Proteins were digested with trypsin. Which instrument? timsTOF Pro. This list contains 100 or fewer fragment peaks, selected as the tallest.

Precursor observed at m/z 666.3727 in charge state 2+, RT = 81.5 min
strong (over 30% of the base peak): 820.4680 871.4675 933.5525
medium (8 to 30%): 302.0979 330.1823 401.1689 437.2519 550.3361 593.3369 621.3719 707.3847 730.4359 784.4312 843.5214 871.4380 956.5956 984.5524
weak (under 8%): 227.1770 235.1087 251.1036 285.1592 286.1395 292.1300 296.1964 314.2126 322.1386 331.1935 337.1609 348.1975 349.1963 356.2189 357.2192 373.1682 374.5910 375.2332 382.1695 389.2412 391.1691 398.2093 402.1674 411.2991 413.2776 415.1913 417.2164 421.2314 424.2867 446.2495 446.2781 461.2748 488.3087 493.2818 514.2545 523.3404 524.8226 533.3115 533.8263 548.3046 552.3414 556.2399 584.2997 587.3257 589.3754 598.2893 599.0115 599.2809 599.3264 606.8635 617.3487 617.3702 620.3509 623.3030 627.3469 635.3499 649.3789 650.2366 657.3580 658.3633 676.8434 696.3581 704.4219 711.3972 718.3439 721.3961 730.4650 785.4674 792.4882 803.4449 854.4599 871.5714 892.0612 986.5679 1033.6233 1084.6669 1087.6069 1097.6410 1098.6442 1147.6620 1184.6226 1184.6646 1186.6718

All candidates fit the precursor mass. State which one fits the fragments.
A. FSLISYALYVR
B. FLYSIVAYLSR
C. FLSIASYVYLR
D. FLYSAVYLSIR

A: FSLISYALYVR. Looking at matched b and y ions, we get 12 for A, 2 for B, 6 for C and 2 for D.

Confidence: 0.99
Peak assignments:
| m/z | ion |
|---|---|
| 871.4675 | y7 |
| 784.4312 | y6 |
| 984.5524 | y8 |
| 621.3719 | y5 |
| 330.1823 | b3-H2O |
| 437.2519 | y3 |
| 550.3361 | y4 |
| 1098.6442 | y9 M+1 |
| 1097.6410 | y9 |
| 1184.6646 | y10 |
| 548.3046 | b5 |
| 235.1087 | b2 |
| 348.1975 | b3 |
| 533.3115 | y4-NH3 |
| 461.2748 | b4 |
| 322.1386 | int(SYA) |
| 657.3580 | precursor-H2O 2+ |